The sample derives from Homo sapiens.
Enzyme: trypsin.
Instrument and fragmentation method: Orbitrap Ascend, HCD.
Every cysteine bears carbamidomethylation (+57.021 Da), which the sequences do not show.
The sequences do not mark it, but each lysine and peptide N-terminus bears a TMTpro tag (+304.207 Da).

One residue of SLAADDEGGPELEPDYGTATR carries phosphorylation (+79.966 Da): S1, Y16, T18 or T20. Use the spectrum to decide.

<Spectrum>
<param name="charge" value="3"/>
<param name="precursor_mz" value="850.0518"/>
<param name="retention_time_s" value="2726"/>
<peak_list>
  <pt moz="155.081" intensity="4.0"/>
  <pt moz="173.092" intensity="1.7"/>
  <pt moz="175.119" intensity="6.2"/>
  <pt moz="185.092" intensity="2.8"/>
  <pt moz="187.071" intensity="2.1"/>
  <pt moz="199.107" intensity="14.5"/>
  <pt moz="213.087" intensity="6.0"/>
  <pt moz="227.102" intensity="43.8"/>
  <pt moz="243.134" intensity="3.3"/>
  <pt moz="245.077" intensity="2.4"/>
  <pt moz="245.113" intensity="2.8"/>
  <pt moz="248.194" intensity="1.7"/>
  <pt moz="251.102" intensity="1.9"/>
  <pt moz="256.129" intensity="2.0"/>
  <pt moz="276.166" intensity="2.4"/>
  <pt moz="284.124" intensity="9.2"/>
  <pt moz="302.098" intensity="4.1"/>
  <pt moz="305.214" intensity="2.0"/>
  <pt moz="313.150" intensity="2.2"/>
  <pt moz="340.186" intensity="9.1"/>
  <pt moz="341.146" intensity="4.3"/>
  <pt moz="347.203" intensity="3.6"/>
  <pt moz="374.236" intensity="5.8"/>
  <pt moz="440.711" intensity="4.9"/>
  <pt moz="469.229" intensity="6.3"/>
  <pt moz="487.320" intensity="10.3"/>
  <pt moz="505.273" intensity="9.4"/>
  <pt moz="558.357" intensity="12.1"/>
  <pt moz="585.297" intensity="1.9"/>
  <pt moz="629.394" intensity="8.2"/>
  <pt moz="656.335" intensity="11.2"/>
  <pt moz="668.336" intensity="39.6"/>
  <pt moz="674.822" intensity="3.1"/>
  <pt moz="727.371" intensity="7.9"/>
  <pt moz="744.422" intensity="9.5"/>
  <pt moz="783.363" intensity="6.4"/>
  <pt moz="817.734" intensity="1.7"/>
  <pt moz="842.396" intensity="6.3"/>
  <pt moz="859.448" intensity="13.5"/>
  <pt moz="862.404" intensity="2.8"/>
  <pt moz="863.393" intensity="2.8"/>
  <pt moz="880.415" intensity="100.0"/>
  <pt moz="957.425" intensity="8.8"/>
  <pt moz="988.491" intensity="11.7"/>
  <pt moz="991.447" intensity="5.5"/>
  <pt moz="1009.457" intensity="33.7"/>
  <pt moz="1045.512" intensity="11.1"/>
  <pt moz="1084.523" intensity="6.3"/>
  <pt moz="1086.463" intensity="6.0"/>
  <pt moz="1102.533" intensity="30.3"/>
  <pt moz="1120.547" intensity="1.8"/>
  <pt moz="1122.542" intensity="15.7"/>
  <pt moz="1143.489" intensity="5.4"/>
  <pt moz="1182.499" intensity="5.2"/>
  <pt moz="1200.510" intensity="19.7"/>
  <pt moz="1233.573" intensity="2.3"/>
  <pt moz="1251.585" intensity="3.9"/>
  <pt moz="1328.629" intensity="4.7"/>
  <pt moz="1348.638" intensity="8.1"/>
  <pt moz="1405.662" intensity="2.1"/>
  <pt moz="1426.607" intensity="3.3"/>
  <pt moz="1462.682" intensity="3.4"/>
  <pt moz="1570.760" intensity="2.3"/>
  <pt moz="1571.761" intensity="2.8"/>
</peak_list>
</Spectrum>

Supporting ion data: y6 at 668.336, y8 at 880.415 and y9 at 1009.457. Fit: S1, not Y16. The signal assigned to y6 at 668.336, y8 at 880.415 and y9 at 1009.457 is compatible with S1 and not with T18. Checked against y6 at 668.336, y8 at 880.415 and y9 at 1009.457: S1 fits, no fit for T20. The answer is S1, corresponding to S(ph)LAADDEGGPELEPDYGTATR.

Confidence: 99%
What each peak is:
internal GP: 155.081
internal TA: 173.092
y1: 175.119
internal PD-CO: 185.092
internal AD: 187.071
internal PE-CO: 199.107
internal PD: 213.087
internal PE: 227.102
internal EL: 243.134
internal DE: 245.077
y2: 276.166
internal GPE: 284.124
internal ADD: 302.098
whole tag: 305.214
internal PEL: 340.186
internal EGGP: 341.146
y3: 347.203
y8^2: 440.711
internal PELE: 469.229
b2-H3PO4: 487.320
y5: 505.273
b3-H3PO4: 558.357
b2: 585.297
b4-H3PO4: 629.394
b3: 656.335
y6: 668.336
y12^2: 674.822
b4: 727.371
b5-H3PO4: 744.422
y7: 783.363
b5: 842.396
b6-H3PO4: 859.448
y8-H2O: 862.404
y8-NH3: 863.393
y8: 880.415
b6: 957.425
b7-H3PO4: 988.491
y9-H2O: 991.447
y9: 1009.457
b8-H3PO4: 1045.512
b7: 1086.463
b9-H3PO4: 1102.533
y10: 1122.542
b8: 1143.489
b9-H2O: 1182.499
b9: 1200.510
y11-H2O: 1233.573
y11: 1251.585
b11-H3PO4: 1328.629
y12: 1348.638
y13: 1405.662
b11: 1426.607
y14: 1462.682
b13-H3PO4: 1570.760
b13-H3PO4 13C: 1571.761